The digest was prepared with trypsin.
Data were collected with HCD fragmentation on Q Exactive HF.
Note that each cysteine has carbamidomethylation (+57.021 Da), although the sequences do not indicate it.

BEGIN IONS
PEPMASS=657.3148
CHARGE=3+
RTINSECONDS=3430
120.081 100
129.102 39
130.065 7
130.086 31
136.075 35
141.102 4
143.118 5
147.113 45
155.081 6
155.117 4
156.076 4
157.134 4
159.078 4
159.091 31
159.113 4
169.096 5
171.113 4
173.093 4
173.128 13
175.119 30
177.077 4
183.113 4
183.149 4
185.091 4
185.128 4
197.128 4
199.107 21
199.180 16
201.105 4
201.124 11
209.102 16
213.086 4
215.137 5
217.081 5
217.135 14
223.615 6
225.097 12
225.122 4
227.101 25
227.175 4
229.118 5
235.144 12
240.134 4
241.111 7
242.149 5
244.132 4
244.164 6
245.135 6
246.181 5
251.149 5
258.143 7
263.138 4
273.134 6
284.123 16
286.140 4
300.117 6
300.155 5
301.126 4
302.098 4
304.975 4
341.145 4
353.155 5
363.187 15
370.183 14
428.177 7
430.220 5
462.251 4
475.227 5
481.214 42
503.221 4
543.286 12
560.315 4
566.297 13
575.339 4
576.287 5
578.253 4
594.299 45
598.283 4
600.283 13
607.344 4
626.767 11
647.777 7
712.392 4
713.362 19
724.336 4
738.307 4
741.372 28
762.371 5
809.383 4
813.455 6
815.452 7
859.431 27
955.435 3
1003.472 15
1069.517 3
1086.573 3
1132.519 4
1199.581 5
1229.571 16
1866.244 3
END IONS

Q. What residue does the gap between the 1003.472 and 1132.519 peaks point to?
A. The residue mass of glutamate (E) is 129.043, which matches the gap of 129.047.

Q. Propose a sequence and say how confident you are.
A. HSQQLFPEGSPSDQWVK, probability 0.99

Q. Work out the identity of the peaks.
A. y1 (147.113) | y2 (246.181) | y4 (560.315) | y6 (762.371) | y7 (859.431) | y7²⁺ (430.220) | y9 (1003.472) | y10 (1132.519) | y11 (1229.571) | y14²⁺ (809.383) | b2 (225.097) | b3 (353.155) | b4 (481.214) | b4²⁺ (241.111) | b5 (594.299) | b6 (741.372) | y1-H2O (129.102) | y1-NH3 (130.086) | y4-NH3 (543.286) | b5-H2O (576.287) | b6-NH3 (724.336) | b8-H2O²⁺ (475.227) | internal SP (185.091) | internal PE-CO (199.107) | internal PE (227.101) | internal QL (242.149) | internal PEG (284.123) | internal PSD (300.117) | internal PSDQ (428.177) | immonium F (120.081) | immonium W (159.091)

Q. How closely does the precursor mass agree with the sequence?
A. From the calculated m/z, 657.3183, an error of -5.3 ppm follows.